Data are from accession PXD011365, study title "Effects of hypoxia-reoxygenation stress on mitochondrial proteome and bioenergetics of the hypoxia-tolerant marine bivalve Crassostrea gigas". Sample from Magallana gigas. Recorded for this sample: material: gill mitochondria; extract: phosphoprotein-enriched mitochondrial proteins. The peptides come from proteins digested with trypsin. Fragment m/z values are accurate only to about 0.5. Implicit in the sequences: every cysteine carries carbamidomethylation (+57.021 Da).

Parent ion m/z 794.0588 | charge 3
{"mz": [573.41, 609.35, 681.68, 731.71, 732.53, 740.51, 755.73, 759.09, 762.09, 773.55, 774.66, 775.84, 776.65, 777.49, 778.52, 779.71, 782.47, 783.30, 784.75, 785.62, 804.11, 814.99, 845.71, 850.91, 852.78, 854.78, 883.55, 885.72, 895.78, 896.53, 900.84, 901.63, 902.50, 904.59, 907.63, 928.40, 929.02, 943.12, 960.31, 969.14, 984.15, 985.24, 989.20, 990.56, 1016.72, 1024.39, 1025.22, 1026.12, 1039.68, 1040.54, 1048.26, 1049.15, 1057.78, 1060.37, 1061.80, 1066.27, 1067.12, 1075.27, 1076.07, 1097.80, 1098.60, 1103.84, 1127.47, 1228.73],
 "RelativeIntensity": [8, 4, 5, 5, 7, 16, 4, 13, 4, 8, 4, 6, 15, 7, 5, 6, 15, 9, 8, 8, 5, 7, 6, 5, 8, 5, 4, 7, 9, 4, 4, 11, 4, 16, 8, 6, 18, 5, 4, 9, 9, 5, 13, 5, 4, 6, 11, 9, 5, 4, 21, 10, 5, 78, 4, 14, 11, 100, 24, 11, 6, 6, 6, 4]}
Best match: HVFTSTADFMDNIQTVELVGR
ID confidence: 90%
Molecular formula: C104H162N28O34S
Error: +0.7 ppm
Explained intensity: 29%
Backbone bonds with an ion: 5 of 20
Observed mass: 2379.155 Da
Annotation: 573.41 y5, 740.51 b13²⁺, 773.55 y7, 774.66 y7+i, 883.55 y8-H2O, 901.63 y8, 902.50 y8+i, 904.59 b16²⁺, 969.14 b17²⁺, 1066.27 b19-H2O²⁺, 1075.27 b19²⁺